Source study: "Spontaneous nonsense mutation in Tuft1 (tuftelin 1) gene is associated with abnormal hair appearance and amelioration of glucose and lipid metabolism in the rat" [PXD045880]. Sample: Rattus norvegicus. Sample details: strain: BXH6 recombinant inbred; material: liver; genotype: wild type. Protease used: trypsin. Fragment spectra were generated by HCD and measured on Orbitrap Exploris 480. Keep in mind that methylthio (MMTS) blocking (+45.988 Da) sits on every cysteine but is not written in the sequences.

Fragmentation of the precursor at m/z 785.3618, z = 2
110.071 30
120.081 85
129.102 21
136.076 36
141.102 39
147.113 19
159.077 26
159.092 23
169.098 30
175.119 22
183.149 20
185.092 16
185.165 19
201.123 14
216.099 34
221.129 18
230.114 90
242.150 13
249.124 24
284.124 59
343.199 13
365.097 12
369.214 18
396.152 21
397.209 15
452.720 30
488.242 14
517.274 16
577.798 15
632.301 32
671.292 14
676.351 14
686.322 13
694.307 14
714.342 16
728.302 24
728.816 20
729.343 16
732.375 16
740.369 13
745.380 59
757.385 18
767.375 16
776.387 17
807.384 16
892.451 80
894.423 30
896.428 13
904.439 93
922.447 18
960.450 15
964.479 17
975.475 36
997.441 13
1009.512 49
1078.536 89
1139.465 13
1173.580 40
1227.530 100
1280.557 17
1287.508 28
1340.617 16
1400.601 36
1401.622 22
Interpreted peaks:
175.119  y1 +R
517.274  y5
632.301  y6 +D
745.380  y7 +L
892.451  y8 +F
1078.536  y9 +W
1227.530  y10 +C
1340.617  y11 +L
159.077  b2 +TG
230.114  b3 +A
343.199  b4 +L
242.150  int(GAL)
120.081  imm(F)
159.092  imm(W)
Putative peptide: TGALCWFLDEAAAR, very high, 99%
Elemental formula: C69H104N18O20S2; Calculated monoisotopic mass: 1568.7116 Da; Error: -1.6 ppm; Share of listed intensity explained: 36%; Bond coverage: 9 of 13; Precursor neutral mass: 1568.709 Da; Order taken from the database: T1-G2, E10-A13